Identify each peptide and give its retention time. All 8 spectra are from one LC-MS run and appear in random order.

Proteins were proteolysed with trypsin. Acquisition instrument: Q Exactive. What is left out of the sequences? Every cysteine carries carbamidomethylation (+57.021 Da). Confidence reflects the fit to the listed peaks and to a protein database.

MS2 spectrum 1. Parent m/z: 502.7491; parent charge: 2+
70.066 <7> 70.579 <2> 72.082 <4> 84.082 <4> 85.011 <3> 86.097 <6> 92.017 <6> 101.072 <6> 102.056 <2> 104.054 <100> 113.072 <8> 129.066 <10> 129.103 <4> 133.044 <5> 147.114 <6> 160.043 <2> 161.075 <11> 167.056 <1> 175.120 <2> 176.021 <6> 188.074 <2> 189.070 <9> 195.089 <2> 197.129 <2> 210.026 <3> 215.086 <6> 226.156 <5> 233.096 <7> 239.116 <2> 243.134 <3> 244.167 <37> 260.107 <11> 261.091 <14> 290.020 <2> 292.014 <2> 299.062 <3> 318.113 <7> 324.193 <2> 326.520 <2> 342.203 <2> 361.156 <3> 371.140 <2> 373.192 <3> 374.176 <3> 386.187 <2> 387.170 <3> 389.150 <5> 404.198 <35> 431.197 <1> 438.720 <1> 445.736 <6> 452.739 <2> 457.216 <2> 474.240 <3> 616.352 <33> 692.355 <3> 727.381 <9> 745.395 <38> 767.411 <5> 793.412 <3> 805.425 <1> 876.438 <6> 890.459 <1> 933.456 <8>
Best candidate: AGMELVCPK (0.99)
Peak labels:
70.07	immonium P
72.08	immonium V
84.08	immonium K-NH3
86.10	immonium L/I
101.07	a2
102.06	immonium E
104.05	immonium M
129.07	b2
129.10	y1-H2O
133.04	immonium C(cam)
147.11	y1
161.08	int GM-CO
189.07	int GM
226.16	y2-H2O
233.10	int ME-CO
243.13	int EL
244.17	y2
260.11	b3
261.09	int ME
318.11	int GME
324.19	int ELV-H2O
342.20	int ELV
361.16	a4
371.14	b4-H2O
373.19	int LVC
374.18	int MEL
386.19	y3-H2O
387.17	y3-NH3
389.15	b4
404.20	y3
431.20	int GMEL
438.72	y7²⁺
616.35	y5
727.38	y6-H2O
745.40	y6
876.44	y7
933.46	y8
Eluted at 57.6 min

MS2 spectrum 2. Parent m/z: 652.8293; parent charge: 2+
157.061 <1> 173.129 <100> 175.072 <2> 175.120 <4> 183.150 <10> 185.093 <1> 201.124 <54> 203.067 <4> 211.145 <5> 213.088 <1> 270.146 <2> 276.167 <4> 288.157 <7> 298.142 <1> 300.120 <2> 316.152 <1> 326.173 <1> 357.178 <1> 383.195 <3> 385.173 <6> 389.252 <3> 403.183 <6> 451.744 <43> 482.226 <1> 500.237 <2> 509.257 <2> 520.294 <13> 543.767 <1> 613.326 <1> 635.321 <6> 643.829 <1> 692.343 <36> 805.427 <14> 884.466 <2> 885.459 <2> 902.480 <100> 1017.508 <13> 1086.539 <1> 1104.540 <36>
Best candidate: SLSDPLGDMLTR (0.99)
Peak labels:
173.13	a2
175.07	int SD-CO
175.12	y1
183.15	int PL-CO
185.09	int DP-CO
201.12	b2
203.07	int SD
211.15	int PL
213.09	int DP
270.15	b3-H2O
276.17	y2
288.16	b3
298.14	int LSD-H2O
300.12	int SDP
316.15	int LSD
326.17	int DPL
383.20	int DPLG
385.17	b4-H2O
389.25	y3
403.18	b4
451.74	y8²⁺
482.23	b5-H2O
500.24	b5
509.26	y9²⁺
520.29	y4
543.77	y10-H2O²⁺
613.33	b6
635.32	y5
643.83	precursor-H2O²⁺
692.34	y6
805.43	y7
884.47	y8-H2O
885.46	y8-NH3
902.48	y8
1017.51	y9
1086.54	y10-H2O
1104.54	y10
Eluted at 109.0 min

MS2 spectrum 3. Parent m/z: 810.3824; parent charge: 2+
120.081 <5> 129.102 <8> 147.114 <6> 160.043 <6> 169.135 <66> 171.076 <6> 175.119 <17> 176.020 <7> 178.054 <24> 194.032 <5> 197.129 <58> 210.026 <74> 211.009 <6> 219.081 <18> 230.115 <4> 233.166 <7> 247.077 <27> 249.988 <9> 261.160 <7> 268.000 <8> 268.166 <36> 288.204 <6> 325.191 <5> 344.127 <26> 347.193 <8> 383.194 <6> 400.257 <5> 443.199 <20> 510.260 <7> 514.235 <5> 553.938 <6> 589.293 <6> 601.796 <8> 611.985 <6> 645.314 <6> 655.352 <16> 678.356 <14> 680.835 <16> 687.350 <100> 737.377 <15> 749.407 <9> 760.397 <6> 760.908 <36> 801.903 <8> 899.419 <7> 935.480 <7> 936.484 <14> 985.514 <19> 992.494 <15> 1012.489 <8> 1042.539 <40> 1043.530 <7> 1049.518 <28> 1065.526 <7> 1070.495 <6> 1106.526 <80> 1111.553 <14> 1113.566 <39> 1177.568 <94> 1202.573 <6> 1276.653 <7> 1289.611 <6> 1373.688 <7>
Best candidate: DMPVAGGGGEAAM(ox)TALR (0.99)
Peak labels:
169.14	int PV-CO
175.12	y1
197.13	int PV
219.08	a2
247.08	b2
268.17	int PVA
288.20	y2
325.19	int PVAG
344.13	b3
443.20	b4
514.24	b5
589.29	y13²⁺
655.35	y15-CH4SO²⁺
678.36	y6
687.35	y15²⁺
749.41	y7
935.48	y9
985.51	y11-CH4SO
992.49	y10
1042.54	y12-CH4SO
1049.52	y11
1106.53	y12
1113.57	y13-CH4SO
1177.57	y13
1276.65	y14
1373.69	y15
Probably co-isolated: FLASHEAQQVYAEK (2+), giving y1 147.11, b2 261.16, y3 347.19, y4 510.26, y8 936.48, b9 1012.49, y9 1065.53, b10 1111.55
Eluted at 72.8 min

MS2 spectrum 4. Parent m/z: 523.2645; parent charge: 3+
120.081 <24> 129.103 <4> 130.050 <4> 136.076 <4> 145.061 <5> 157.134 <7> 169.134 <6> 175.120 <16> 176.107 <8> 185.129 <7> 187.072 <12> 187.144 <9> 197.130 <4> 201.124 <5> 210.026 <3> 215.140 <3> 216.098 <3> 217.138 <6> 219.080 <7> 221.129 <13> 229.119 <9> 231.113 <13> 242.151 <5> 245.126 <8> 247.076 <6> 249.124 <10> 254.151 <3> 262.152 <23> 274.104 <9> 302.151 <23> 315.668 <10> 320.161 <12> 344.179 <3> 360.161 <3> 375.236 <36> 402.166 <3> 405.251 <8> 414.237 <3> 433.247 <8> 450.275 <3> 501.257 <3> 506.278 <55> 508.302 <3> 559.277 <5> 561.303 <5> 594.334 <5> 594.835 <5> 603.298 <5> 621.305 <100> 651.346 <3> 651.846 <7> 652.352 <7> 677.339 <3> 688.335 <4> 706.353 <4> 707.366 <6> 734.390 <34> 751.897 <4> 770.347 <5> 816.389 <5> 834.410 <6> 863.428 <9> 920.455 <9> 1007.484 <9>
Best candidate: FTALQSGEIDMLSR (0.99)
Peak labels:
120.08	immonium F
145.06	int SG
157.13	int AL-CO
175.12	y1
185.13	int AL
187.07	int GE
201.12	int LS
216.10	int QS
219.08	int DM-CO
221.13	a2
229.12	int ID
231.11	b2-H2O
242.15	int LQ
245.13	y2-NH3
247.08	int DM
249.12	b2
262.15	y2
274.10	int SGE
302.15	b3-H2O
320.16	b3
360.16	int IDM
375.24	y3
402.17	int QSGE
405.25	a4
414.24	int TALQ
433.25	b4
506.28	y4
561.30	b5
603.30	y5-H2O
621.31	y5
688.34	b7-NH3
734.39	y6
816.39	b8-H2O
834.41	b8
863.43	y7
920.46	y8
1007.48	y9
Eluted at 98.8 min

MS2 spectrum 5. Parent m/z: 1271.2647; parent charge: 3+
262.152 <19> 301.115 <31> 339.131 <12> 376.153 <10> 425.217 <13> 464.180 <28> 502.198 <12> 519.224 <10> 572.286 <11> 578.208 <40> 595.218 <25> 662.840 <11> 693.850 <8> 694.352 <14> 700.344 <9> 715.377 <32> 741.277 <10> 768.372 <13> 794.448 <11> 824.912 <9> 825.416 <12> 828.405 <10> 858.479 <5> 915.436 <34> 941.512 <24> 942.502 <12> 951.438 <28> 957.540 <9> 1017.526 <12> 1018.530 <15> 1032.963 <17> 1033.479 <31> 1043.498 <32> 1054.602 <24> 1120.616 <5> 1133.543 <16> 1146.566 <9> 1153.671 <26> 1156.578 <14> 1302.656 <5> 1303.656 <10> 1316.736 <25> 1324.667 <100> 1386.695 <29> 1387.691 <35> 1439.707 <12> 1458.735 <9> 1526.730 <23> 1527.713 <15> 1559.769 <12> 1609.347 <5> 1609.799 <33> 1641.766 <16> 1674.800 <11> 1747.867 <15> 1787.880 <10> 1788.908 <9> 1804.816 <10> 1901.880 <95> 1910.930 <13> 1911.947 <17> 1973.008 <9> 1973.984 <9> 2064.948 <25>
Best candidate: DGQYMPVSDKGPLFIVYPYDSDPALQSQQFYSR (0.99)
Peak labels:
262.15	y2
301.12	b3
376.15	int PYD
425.22	y3
464.18	b4
572.29	y4
578.21	int PYDSD
595.22	b5
662.84	y11²⁺
700.34	y5
768.37	b14²⁺
824.91	b15²⁺
825.42	b15²⁺+i
828.41	y6
915.44	y7
951.44	y16²⁺
1032.96	y17²⁺
1043.50	y8
1156.58	y9
1324.67	y11
1439.71	y12
1458.74	y25-H2O²⁺
1526.73	y13
1641.77	y14
1674.80	y29²⁺
1747.87	b16
1804.82	y15
1901.88	y16
1910.93	b17
1911.95	b17+i
2064.95	y17
Eluted at 122.6 min

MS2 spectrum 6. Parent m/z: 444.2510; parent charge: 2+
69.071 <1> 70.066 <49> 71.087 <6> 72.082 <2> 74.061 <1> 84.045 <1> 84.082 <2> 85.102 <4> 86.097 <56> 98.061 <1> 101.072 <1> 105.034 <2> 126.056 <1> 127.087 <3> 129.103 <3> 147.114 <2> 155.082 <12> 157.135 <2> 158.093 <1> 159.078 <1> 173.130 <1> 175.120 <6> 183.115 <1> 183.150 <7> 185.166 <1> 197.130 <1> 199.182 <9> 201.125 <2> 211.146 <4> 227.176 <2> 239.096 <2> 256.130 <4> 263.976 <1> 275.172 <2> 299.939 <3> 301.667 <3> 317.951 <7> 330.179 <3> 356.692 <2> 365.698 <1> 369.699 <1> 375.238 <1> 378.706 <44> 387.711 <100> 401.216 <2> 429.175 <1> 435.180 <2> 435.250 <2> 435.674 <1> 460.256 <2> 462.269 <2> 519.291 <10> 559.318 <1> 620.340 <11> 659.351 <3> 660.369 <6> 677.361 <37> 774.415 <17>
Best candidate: IPGTGSTVR (0.99)
Peak labels:
70.07	immonium P
72.08	immonium V
74.06	immonium T
86.10	immonium L/I
127.09	int PG-CO
155.08	int PG
158.09	y1-NH3
159.08	int GT
173.13	int TV-CO
175.12	y1
183.12	int TV-H2O
183.15	a2
201.13	int TV
211.15	b2
256.13	int PGT
301.67	y6-H2O²⁺
330.18	y7-H2O²⁺
375.24	y3
378.71	y8-H2O²⁺
387.71	y8²⁺
435.25	precursor-H2O²⁺
462.27	y4
519.29	y5
620.34	y6
659.35	y7-H2O
677.36	y7
774.42	y8
Eluted at 29.6 min

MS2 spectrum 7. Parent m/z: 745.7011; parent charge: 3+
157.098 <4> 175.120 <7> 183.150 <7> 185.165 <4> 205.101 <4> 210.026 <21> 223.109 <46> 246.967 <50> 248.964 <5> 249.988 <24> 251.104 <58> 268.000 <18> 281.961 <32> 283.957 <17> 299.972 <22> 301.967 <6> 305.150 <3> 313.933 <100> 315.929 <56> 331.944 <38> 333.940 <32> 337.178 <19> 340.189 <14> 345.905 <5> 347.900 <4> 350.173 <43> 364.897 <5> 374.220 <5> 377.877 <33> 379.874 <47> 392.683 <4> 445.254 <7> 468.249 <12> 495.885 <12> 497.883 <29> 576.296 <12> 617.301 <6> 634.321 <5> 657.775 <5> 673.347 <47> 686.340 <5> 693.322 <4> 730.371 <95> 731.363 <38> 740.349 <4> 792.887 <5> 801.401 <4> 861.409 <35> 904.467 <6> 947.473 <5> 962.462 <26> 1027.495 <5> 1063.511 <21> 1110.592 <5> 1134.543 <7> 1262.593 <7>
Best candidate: SYVLGNPLEQATTMGPMAQAR (0.99)
Peak labels:
175.12	y1
223.11	a2
251.10	b2
337.18	y6²⁺
340.19	int PLE
350.17	b3
374.22	y3
445.25	y4
468.25	int PLEQ
576.30	y5
617.30	b6-NH3
634.32	b6
673.35	y6
730.37	y7
792.89	y15-NH3²⁺
801.40	y15²⁺
861.41	y8
962.46	y9
1063.51	y10
1134.54	y11
1262.59	y12
Eluted at 110.8 min

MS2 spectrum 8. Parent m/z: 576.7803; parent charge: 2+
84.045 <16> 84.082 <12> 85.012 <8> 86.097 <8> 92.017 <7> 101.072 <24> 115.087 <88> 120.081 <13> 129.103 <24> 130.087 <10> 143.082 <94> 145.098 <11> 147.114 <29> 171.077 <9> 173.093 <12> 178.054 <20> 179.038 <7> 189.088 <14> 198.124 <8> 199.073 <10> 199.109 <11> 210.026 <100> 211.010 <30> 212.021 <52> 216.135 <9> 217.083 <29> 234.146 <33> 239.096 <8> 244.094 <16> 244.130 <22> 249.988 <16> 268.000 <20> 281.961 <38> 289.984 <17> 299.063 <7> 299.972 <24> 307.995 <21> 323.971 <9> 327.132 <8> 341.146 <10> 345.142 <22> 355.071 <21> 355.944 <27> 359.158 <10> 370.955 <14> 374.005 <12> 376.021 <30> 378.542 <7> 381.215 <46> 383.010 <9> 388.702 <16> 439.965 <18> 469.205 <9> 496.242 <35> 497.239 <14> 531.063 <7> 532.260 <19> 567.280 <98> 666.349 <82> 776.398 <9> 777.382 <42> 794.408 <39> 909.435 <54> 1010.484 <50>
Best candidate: AATDQVADFSK (0.99)
Peak labels:
84.05	immonium Q-NH3
84.08	immonium K-NH3
101.07	immonium Q
115.09	a2
120.08	immonium F
129.10	y1-H2O
130.09	y1-NH3
143.08	b2
145.10	int AT-CO
147.11	y1
173.09	int AT
189.09	int TD-CO
199.07	int TD-H2O
216.14	a3
217.08	int TD
234.15	y2
244.09	int DQ
244.13	b3
327.13	int TDQ-H2O
341.15	b4-H2O
345.14	int TDQ
359.16	b4
381.22	y3
388.70	y7-H2O²⁺
469.21	b5-H2O
496.24	y4
532.26	y10-H2O²⁺
567.28	y5
666.35	y6
776.40	y7-H2O
777.38	y7-NH3
794.41	y7
909.44	y8
1010.48	y9
Eluted at 57.9 min